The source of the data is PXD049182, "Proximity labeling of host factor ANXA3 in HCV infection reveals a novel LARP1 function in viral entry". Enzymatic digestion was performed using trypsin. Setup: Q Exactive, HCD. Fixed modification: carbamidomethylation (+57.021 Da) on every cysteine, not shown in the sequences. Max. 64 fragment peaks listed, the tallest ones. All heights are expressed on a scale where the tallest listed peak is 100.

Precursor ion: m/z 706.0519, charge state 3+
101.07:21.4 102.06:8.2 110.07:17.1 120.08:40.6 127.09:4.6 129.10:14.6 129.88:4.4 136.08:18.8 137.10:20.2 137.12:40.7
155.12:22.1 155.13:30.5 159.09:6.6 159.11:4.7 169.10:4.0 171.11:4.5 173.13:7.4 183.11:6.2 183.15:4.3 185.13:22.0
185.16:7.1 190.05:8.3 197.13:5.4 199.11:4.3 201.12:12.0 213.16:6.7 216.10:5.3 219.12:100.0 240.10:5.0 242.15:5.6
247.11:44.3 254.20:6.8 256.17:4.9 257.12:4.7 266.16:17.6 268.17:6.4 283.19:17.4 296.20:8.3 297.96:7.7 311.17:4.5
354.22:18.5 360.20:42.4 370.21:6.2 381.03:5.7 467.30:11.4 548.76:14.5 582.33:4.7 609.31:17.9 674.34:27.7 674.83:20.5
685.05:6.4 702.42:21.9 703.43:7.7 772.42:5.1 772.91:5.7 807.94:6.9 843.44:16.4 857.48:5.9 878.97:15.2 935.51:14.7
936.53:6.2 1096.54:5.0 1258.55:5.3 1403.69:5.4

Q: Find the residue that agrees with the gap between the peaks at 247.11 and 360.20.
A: A residue mass of 113.08, that of leucine or isoleucine (L/I), matches the observed gap of 113.09.

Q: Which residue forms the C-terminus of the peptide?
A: The residue is lysine (K).

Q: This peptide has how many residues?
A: Residues: 20.

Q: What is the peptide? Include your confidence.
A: M[Oxidation]VLAAAGGVEHQQLLDLAQK[Label:13C(6)15N(2)] (prob. 99%)

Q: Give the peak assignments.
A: 219.12 a2, 247.11 b2, 360.20 b3, 137.12 y1-H2O, 155.13 y1, 185.13 internal LA, 101.07 immonium Q, 354.22 y3, 266.16 y2-NH3, 283.19 y2, 110.07 immonium H, 843.44 y16 2+, 878.97 y17 2+, 935.51 y18 2+, 467.30 y4, 296.20 b3-CH4SO, 102.06 immonium E, 185.16 internal VL-CO, 807.94 y15 2+, 213.16 internal VL, 370.21 internal QQL, 183.11 b2-CH4SO, 242.15 internal QL, 1403.69 b14-H2O, 772.42 y14 2+, 256.17 internal LAA, 257.12 internal QQ, 582.33 y5

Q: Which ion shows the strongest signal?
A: The ion at m/z 219.12 is a2, corresponding to the first 2 residues (MV), charge 1+, minus CO.

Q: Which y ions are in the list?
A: y1, y2, y3, y4, y5, y14, y15, y16, y17 and y18.

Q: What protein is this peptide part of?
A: Cytochrome b-c1 complex subunit 1, mitochondrial (UQCRC1, P31930, Homo sapiens), residues 229 to 248.

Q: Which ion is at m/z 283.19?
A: That peak, m/z 283.19, is y2: the last 2 residues (QK), charge 1+.